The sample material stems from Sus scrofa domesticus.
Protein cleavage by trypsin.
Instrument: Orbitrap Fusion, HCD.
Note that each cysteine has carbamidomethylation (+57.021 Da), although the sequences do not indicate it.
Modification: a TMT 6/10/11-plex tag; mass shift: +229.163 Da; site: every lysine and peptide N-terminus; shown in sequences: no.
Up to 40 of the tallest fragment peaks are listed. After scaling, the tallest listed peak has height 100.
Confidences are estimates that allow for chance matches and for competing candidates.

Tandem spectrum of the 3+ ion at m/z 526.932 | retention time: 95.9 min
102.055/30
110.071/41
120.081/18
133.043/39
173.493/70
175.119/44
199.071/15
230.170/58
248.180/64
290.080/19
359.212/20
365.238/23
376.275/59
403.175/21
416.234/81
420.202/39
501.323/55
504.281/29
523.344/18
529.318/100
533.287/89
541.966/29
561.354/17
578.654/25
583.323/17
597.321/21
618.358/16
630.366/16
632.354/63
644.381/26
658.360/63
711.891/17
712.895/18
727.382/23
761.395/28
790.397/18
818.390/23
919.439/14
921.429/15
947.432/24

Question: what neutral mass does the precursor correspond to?
1577.774 Da, obtained as 3 × (m/z − 1.00728).

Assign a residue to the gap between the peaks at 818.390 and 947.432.
The step is 129.042; glutamate (E) has residue mass 129.043 and matches it.

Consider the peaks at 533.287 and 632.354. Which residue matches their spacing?
The interval measures 99.067 and matches valine (V), residue mass 99.068.

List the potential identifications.
EGIECEVINMR - 99%

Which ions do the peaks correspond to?
  175.119 y1
  420.202 y3
  533.287 y4
  632.354 y5
  761.395 y6
  921.429 y7
  359.212 b1
  416.234 b2
  529.318 b3
  658.360 b4
  818.390 b5
  947.432 b6
  403.175 y3-NH3
  501.323 a3
  630.366 a4
  790.397 a5
  919.439 a6
  290.080 internal EC
  102.055 imm. E
  133.043 imm. C(cam)
  230.170 whole tag